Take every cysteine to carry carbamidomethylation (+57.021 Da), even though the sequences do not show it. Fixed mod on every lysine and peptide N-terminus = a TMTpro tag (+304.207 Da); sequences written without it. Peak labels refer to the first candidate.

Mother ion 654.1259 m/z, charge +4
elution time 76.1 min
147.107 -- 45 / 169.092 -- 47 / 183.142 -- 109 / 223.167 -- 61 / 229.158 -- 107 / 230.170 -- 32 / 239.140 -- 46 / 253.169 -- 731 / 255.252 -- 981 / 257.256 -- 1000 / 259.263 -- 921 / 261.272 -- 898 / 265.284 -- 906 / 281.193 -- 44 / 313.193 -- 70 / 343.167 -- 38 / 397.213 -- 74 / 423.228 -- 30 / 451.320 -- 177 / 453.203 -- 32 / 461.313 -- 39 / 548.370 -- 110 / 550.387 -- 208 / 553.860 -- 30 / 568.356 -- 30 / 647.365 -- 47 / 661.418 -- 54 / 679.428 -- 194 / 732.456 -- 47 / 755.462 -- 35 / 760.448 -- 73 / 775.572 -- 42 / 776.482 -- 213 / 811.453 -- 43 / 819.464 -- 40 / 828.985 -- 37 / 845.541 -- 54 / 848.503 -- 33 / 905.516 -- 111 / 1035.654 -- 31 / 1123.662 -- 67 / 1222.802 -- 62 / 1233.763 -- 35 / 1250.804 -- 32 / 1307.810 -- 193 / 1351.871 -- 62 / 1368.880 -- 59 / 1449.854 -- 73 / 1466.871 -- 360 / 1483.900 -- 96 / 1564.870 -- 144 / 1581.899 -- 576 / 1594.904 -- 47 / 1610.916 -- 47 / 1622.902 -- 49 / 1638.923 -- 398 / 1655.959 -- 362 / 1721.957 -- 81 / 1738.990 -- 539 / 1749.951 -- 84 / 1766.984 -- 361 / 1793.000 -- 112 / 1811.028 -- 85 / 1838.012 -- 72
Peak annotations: y1 +K (451.320); y2 +V (550.387); y3 +E (679.428); y4 +P (776.482); b1 +R (461.313); b8 (1250.804); b10 +TD (1466.871); b11 +D (1581.899); b12 +G (1638.923); b13 +Q (1766.984); b14 +A (1838.012); y3-H2O (661.418); b8-NH3 (1233.763); b10-NH3 (1449.854); b11-NH3 (1564.870); b12-NH3++ (811.453); b13-NH3 (1749.951); a8 (1222.802); a12 (1610.916); a13 (1738.990)
Matches:
  RPLRPQVVTDDGQAPEVK: 99%
Calculated mass: 2612.4895 Da | Precursor error: -5.7 ppm | Matched intensity: 31% | Protein's organism: Cricetulus griseus | Measured neutral mass: 2612.474 Da

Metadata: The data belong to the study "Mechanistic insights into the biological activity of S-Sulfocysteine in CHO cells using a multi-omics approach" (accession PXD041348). The sample analysed here came from Cricetulus griseus. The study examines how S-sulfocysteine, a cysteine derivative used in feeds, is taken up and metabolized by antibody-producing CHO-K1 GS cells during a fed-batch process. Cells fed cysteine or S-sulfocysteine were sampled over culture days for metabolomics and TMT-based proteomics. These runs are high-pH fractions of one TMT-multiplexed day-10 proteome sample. Sample conditions: run type: fraction series; strain: CHO-K1 GS; material: cells; extract: tryptic peptides, high pH reversed-phase fraction; fraction: fraction 3. The digest was prepared with trypsin. Instrument of acquisition: timsTOF Pro.